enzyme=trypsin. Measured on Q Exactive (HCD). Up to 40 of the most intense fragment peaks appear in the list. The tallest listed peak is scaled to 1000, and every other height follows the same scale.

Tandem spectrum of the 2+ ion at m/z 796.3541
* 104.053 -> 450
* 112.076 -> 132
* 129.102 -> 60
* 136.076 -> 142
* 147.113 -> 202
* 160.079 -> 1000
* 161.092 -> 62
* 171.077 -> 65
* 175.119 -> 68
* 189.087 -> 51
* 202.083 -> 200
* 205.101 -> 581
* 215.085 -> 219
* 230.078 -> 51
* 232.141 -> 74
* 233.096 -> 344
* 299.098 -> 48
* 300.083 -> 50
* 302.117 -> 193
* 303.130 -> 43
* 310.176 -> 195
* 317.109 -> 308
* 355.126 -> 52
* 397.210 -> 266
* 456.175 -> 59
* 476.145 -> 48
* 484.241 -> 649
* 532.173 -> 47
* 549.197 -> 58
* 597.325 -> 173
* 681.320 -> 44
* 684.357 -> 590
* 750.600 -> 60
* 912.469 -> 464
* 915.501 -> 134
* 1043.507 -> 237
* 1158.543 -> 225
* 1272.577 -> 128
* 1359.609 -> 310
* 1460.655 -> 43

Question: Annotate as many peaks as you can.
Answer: y1 147.11; y2 310.18; y3 397.21; y4 484.24; y5 597.33; y6 684.36; y8 912.47; y9 1043.51; y10 1158.54; y11 1272.58; y12 1359.61; y13 1460.66; b2 233.10; b5 549.20; y1-H2O 129.10; b2-H2O 215.09; b3-H2O 302.12; b5-NH3 532.17; a2 205.10; internal-TS-CO 161.09; internal-TS-H2O 171.08; internal-TS 189.09; internal-SN 202.08; internal-ND 230.08; internal-SND-H2O 299.10; internal-TSN 303.13; internal-SND 317.11; internal-NDMD 476.15; imm. M 104.05; imm. Y 136.08

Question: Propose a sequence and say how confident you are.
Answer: MTSNDMDISISSYK
Confidence in the match: 99%

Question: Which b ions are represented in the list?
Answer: b2 and b5.

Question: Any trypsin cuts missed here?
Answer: None.